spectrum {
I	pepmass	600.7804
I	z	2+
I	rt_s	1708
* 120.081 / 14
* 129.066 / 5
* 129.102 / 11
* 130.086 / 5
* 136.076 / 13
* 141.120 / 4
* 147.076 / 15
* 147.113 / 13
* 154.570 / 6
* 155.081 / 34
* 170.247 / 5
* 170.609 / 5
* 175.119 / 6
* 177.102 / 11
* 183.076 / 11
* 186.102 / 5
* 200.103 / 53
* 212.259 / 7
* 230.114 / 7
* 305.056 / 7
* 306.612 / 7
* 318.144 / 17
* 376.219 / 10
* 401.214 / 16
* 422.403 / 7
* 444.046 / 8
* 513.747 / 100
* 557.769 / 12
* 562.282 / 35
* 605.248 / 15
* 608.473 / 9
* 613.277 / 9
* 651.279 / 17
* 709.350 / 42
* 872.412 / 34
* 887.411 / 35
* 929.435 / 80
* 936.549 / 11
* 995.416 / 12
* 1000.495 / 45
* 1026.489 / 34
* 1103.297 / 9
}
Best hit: SSPGYFADTQK
Match confidence: 99%
Error: +0.3 ppm
Share of listed intensity explained: 60%
Species: Candidatus Thiodictyon
Measured neutral mass: 1199.546 Da
Residues the ladder does not order: A7-D8, T9-Q10
Peak annotations: y9 2+ at 513.747 | y8 at 929.435 | y6 at 709.350 | y5 at 562.282 | int PG at 155.081 | y9 at 1026.489 | y7 at 872.412 | int PGY at 318.144 | int PGYFAD at 651.279 | a2 at 147.076 | imm(F) at 120.081 | imm(Y) at 136.076 | y1 at 147.113 | y1-H2O at 129.102 | y3 at 376.219 | int TQ at 230.114 | y1-NH3 at 130.086

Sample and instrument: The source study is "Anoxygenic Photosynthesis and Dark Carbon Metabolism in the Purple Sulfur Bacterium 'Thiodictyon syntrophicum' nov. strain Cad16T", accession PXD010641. The sample was obtained from Candidatus Thiodictyon syntrophicum str. Cad16. Cell pellets lysed in sodium deoxycholate, sonicated, digested with iST kit; nanoLC C18 column, Q Exactive DDA, label-free quantification with MaxQuant. The sample: strain: Cad16T; genome: GCA_002813775.1; material: cells from in situ dialysis bag culture; medium: autotrophic Pfennig's medium II; setting: Lake Cadagno chemocline, in situ. Peptides were produced with trypsin as the protease. MS instrument: Q Exactive | fragmentation: HCD.